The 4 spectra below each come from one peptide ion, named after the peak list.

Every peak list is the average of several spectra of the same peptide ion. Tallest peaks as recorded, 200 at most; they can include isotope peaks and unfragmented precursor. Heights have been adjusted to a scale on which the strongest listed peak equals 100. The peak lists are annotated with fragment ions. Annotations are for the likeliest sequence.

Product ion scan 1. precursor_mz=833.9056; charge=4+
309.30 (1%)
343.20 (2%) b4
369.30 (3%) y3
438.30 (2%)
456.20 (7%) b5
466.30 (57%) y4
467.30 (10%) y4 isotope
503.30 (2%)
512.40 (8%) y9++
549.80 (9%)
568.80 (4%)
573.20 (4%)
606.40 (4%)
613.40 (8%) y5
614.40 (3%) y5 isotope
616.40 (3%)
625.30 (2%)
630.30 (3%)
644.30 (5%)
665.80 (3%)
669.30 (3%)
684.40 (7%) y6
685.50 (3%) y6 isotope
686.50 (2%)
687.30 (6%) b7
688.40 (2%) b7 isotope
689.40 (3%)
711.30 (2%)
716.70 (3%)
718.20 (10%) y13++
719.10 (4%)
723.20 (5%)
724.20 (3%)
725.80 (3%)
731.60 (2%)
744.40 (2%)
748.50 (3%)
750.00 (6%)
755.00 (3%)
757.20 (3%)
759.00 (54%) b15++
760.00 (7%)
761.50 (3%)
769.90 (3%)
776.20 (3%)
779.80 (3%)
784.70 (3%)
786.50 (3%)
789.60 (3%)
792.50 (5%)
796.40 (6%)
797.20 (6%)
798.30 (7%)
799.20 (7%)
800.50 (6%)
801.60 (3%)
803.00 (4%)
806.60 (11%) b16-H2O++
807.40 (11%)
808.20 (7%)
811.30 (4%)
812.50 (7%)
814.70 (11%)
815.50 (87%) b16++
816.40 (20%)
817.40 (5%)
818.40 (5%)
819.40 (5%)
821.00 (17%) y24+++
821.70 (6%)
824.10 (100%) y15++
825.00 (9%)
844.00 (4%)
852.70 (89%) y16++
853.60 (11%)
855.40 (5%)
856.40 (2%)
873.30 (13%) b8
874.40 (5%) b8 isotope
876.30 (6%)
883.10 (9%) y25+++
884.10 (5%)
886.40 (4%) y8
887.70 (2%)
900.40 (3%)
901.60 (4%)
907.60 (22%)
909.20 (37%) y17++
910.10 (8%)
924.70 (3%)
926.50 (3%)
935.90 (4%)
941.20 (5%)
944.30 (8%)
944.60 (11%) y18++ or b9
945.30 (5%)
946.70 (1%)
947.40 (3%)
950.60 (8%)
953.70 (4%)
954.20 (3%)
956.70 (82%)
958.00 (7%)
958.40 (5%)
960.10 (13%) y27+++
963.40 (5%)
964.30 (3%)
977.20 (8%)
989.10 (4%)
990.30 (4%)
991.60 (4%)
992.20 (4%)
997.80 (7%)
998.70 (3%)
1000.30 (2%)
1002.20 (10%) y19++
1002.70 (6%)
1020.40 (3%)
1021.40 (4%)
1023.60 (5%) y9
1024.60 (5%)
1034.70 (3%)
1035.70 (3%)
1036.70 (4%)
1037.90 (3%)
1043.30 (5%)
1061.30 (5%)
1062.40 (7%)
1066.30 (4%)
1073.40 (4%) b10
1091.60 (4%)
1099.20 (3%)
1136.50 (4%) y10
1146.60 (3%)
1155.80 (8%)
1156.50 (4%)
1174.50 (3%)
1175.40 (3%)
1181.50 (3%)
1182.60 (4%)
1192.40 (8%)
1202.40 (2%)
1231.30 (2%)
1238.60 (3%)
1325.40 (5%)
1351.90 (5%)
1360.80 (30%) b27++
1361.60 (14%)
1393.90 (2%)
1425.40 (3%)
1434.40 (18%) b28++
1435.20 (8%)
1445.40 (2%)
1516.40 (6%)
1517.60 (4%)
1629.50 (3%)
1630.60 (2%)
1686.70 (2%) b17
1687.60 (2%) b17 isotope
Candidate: GATLIC[Carbamidomethyl]AWAEEGADALGPDGQLLHSDAFPPPR (confidence 0.99)
Mods: carbamidomethylation on C6

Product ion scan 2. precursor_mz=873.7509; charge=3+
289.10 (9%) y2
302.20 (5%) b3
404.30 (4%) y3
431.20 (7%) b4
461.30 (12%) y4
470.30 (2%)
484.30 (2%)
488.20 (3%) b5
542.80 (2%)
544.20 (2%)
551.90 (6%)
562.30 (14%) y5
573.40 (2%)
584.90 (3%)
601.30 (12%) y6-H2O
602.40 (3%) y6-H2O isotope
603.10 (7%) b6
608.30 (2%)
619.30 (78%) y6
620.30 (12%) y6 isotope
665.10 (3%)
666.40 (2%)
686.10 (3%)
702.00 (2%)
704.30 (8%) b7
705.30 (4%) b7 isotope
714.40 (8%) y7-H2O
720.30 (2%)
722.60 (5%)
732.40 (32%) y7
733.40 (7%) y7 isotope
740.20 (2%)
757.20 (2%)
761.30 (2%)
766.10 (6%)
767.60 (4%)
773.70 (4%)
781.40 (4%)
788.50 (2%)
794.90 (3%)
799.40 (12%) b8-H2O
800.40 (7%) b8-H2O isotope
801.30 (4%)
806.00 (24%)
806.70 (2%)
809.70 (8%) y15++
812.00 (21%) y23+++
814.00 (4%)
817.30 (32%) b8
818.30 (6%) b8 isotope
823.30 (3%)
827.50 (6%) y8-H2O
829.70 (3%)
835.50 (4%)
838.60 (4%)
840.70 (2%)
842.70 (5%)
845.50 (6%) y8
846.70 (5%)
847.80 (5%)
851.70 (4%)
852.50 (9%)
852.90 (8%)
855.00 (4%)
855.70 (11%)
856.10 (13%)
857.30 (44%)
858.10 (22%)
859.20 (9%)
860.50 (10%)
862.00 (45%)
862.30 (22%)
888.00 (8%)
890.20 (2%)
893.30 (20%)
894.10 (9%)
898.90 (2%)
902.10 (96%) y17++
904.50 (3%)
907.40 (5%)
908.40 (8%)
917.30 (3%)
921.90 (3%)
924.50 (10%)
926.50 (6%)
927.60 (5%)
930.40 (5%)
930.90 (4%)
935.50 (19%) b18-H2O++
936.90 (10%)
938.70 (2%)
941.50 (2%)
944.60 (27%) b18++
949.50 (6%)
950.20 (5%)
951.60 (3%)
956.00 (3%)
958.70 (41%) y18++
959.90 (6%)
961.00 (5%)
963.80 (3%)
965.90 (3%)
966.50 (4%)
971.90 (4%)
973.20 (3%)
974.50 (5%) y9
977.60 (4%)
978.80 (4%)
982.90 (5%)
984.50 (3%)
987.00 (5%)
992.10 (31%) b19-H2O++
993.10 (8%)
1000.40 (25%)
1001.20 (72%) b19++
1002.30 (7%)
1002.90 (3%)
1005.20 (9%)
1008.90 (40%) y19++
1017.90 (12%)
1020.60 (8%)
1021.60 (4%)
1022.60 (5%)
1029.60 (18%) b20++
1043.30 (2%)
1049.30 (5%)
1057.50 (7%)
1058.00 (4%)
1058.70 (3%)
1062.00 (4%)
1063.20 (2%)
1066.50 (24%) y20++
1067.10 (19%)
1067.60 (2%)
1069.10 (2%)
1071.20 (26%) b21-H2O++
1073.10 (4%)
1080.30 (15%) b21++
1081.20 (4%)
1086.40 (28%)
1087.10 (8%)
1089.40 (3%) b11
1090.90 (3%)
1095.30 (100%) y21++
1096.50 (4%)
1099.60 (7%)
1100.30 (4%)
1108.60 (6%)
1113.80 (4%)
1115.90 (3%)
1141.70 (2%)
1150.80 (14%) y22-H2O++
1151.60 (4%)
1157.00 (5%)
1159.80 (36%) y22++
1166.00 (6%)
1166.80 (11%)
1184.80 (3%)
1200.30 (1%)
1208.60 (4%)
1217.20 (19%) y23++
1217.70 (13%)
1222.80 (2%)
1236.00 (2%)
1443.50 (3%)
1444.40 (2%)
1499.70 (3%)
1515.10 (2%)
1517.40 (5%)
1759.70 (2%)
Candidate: DADEGDTLANSSDLLKELLGTGDNR (confidence 0.99)
Mods: none

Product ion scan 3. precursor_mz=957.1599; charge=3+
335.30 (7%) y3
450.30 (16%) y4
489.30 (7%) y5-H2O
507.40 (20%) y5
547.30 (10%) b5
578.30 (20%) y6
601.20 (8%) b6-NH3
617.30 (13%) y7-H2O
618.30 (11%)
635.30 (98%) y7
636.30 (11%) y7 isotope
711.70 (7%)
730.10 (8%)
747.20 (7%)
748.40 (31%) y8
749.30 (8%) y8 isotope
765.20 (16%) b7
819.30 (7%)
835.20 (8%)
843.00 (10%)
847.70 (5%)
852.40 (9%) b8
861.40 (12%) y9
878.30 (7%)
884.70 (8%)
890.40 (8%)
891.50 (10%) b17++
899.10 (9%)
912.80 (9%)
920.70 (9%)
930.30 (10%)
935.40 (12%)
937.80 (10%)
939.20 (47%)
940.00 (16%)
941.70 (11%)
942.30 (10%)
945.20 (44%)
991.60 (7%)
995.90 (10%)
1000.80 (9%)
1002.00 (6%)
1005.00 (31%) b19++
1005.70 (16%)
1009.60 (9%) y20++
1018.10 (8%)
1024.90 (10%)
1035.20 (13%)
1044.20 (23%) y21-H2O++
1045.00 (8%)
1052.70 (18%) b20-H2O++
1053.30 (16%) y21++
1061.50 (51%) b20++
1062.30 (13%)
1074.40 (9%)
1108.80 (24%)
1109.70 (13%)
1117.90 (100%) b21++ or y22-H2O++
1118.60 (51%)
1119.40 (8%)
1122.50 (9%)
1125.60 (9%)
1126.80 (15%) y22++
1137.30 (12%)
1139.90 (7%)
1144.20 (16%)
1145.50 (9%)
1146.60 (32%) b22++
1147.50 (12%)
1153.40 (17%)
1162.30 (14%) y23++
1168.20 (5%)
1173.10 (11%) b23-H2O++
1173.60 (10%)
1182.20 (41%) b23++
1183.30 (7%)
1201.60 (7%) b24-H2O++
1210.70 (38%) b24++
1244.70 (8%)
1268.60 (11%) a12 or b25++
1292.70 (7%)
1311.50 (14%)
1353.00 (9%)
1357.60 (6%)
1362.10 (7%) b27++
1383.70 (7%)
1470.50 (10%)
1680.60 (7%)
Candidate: AETNMAFSPFSIASLLTQVLLGAGDSTK (confidence 0.90)
Mods: none

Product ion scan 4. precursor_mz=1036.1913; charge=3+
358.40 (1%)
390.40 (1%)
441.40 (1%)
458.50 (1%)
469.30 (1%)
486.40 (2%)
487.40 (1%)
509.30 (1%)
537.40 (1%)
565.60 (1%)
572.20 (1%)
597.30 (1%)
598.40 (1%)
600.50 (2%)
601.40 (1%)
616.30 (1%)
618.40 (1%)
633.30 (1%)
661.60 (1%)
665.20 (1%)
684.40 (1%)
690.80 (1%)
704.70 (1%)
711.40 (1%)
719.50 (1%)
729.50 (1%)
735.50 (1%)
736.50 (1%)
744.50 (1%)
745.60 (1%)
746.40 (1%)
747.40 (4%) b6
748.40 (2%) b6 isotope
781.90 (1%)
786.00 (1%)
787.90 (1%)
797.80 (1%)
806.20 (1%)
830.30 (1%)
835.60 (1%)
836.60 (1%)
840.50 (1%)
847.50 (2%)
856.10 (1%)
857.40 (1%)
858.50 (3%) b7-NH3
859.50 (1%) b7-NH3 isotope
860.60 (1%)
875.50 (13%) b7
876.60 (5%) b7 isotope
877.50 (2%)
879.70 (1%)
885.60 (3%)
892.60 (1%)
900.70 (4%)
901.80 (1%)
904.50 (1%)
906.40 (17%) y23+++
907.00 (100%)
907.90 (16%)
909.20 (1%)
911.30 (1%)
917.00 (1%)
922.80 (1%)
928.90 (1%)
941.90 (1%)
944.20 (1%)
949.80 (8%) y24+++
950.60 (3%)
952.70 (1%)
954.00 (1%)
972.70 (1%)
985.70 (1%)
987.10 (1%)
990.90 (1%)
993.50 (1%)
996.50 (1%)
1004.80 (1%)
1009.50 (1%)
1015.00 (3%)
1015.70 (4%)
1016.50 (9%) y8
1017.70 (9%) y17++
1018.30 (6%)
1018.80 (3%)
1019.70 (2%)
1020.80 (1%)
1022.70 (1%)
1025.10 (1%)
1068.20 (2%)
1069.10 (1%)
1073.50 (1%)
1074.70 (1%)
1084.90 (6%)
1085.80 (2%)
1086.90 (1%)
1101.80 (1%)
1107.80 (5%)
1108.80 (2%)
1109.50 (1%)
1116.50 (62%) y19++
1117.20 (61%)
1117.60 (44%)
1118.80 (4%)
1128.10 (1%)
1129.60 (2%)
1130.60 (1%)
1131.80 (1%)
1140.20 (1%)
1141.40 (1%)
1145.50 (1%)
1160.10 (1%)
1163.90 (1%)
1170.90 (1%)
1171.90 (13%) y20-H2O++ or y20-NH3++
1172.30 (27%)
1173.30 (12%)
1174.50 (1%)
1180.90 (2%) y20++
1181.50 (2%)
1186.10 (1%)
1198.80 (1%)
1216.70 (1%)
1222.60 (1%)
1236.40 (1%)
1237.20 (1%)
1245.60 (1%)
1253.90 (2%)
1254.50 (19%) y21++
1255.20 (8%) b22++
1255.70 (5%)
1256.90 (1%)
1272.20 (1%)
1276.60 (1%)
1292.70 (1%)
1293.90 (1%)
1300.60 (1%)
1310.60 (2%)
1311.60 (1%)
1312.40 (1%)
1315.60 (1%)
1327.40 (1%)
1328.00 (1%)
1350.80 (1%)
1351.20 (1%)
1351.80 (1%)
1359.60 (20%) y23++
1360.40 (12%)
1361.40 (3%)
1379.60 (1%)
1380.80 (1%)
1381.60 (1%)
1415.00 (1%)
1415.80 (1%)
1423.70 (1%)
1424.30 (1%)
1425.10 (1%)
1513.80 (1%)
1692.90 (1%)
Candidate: FLEPIFQPTPEDVTISYLPLAHM[Oxidation]FER (confidence 0.99)
Mods: oxidation on M23

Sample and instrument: Species: Rattus norvegicus. Fragmented using CID. Fragments were measured at unit resolution, so match them within 0.5 m/z.